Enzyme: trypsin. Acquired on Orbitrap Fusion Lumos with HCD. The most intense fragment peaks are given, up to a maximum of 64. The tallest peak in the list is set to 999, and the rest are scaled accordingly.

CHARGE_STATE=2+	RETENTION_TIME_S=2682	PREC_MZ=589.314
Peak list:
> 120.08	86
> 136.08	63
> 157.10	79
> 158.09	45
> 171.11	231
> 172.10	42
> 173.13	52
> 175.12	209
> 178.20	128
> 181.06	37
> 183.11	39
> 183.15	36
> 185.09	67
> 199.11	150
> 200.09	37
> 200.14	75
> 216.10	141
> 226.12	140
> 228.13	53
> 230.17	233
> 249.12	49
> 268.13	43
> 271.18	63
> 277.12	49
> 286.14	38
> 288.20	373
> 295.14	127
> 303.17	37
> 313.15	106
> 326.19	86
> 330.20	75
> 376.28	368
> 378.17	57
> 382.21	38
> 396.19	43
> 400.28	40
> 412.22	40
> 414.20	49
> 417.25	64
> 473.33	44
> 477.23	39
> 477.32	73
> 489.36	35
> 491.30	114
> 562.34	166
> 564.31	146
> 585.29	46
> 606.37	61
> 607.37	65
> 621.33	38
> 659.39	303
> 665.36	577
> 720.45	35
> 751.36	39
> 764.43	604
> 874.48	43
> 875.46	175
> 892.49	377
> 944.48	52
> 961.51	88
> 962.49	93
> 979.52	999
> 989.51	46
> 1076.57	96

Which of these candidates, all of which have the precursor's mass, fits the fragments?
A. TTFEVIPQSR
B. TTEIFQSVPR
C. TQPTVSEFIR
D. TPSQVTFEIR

D; TPSQVTFEIR. Matched ions (b and y): 2 for A, 2 for B, 4 for C and 12 for D.

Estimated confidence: 99%
Explained peaks: F immonium at 120.08; PS-CO internal at 157.10; y1-NH3 at 158.09; a2 at 171.11; y1 at 175.12; PS internal at 185.09; b2 at 199.11; QV-CO internal at 200.14; SQ internal at 216.10; QV internal at 228.13; TF internal at 249.12; b3-H2O at 268.13; y2-NH3 at 271.18; FE internal at 277.12; b3 at 286.14; y2 at 288.20; PSQ-H2O internal at 295.14; PSQ internal at 313.15; TFE internal at 378.17; b4-H2O at 396.19; PSQV internal at 412.22; b4 at 414.20; y3 at 417.25; VTFE internal at 477.23; y4 at 564.31; y5 at 665.36; y6 at 764.43; y7-H2O at 874.48; y7-NH3 at 875.46; y7 at 892.49; y8-H2O at 961.51; y8-NH3 at 962.49; y8 at 979.52; y9 at 1076.57